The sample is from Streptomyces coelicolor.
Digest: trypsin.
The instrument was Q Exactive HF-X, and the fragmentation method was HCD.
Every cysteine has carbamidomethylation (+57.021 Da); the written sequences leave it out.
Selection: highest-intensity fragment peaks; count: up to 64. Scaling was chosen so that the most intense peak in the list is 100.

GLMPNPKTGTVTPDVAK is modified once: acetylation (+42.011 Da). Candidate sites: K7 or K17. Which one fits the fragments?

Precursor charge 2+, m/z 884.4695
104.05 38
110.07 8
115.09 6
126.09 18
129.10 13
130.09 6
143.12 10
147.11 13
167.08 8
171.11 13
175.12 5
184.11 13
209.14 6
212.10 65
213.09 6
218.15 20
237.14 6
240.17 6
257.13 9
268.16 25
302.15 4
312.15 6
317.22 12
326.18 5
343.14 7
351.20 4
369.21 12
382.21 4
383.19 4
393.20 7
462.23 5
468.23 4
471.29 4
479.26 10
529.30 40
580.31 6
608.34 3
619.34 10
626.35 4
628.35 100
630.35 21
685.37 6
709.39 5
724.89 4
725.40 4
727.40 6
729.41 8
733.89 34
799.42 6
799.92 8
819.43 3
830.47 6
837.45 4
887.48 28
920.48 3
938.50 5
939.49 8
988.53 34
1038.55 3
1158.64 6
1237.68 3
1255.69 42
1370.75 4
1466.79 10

So it is K7: GLMPNPK[Acetyl]TGTVTPDVAK. The assignment to K7 agrees with y_5 at 529.30, y_9 at 887.48 and y_10 at 988.53, while the assignment to K17 does not.

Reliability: near certain, 99%
Peak labels:
- 628.35: y_12++
- 212.10: internal PN
- 1255.69: y_12
- 529.30: y_5
- 104.05: imm M
- 988.53: y_10
- 733.89: y_14++
- 887.48: y_9
- 268.16: internal PK[Acetyl]
- 630.35: y_6
- 218.15: y_2
- 126.09: imm K(ac)-NH3
- 171.11: b_2
- 184.11: internal PN-CO
- 147.11: y_1
- 129.10: y_1-H2O
- 317.22: y_3
- 369.21: internal PK[Acetyl]T
- 1466.79: y_14
- 619.34: y_12-H2O++
- 479.26: internal PNPK[Acetyl]
- 143.12: a_2
- 729.41: y_7
- 799.92: y_15++ isotope
- 343.14: internal MPN
- 213.09: internal PD
- 799.42: y_15++
- 240.17: internal PK[Acetyl]-CO
- 130.09: y_1-NH3
- 312.15: internal PDV
- 1158.64: y_11
- 685.37: y_13++
- 302.15: b_3
- 382.21: internal NPK[Acetyl]
- 351.20: internal PK[Acetyl]T-H2O
- 383.19: internal PDVA
- 725.40: y_14-H2O++ isotope
- 626.35: internal PK[Acetyl]TGTV
- 724.89: y_14-H2O++
- 1237.68: y_12-H2O